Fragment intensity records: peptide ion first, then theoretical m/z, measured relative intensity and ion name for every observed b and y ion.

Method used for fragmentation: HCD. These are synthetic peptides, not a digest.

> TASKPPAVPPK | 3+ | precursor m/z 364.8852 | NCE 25
(147.113 6) y1
(171.113 11) y3^2
(173.092 25) b2
(244.166 24) y2
(291.666 7) b6^2
(304.692 4) y6^2
(327.184 4) b7^2
(341.218 100) y3
(353.218 67) y7^2
(376.719 3) b8^2
(388.219 2) b4
(417.266 7) y8^2
(440.287 8) y4
(460.782 19) y9^2
(485.272 3) b5
(496.300 27) y10^2
(511.324 4) y5
(608.377 15) y6
(653.362 27) b7
(705.429 95) y7
(752.430 5) b8

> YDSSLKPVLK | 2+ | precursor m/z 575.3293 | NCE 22
(147.113 22) y1
(260.197 8) y2
(279.098 22) b2
(366.130 8) b3
(392.768 3) y7^2
(436.284 100) y8^2
(453.162 3) b4
(456.318 17) y4
(493.798 20) y9^2
(566.246 5) b5
(584.413 15) y5
(694.341 4) b6
(697.497 10) y6
(784.529 8) y7
(871.561 22) y8
(890.462 8) b8
(986.588 5) y9
(1003.546 22) b9

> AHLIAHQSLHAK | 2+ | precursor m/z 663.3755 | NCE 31
(147.113 6) y1
(209.103 100) b2
(218.150 19) y2
(322.187 91) b3
(355.209 14) y3
(429.733 3) b8^2
(435.271 19) b4
(468.293 3) y4
(506.309 19) b5
(554.804 25) b10^2
(559.327 22) y10^2
(590.323 15) b11^2
(627.857 19) y11^2
(643.367 7) b6
(683.383 13) y6
(771.426 7) b7
(820.442 37) y7
(858.458 11) b8
(891.480 62) y8
(971.542 15) b9
(1004.564 55) y9
(1108.601 7) b10
(1117.648 52) y10

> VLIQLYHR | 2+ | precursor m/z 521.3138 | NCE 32
(175.119 29) y1
(213.160 85) b2
(312.178 15) y2
(326.244 7) b3
(358.696 11) y5^2
(415.238 45) y6^2
(454.302 6) b4
(471.780 24) y7^2
(475.241 37) y3
(567.386 2) b5
(588.325 64) y4
(716.384 100) y5
(829.468 96) y6
(867.509 2) b7
(942.552 12) y7

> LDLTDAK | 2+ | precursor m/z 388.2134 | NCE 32
(147.113 29) y1
(218.150 100) y2
(229.118 50) b2
(333.177 35) y3
(434.225 45) y4
(547.309 66) y5
(662.336 95) y6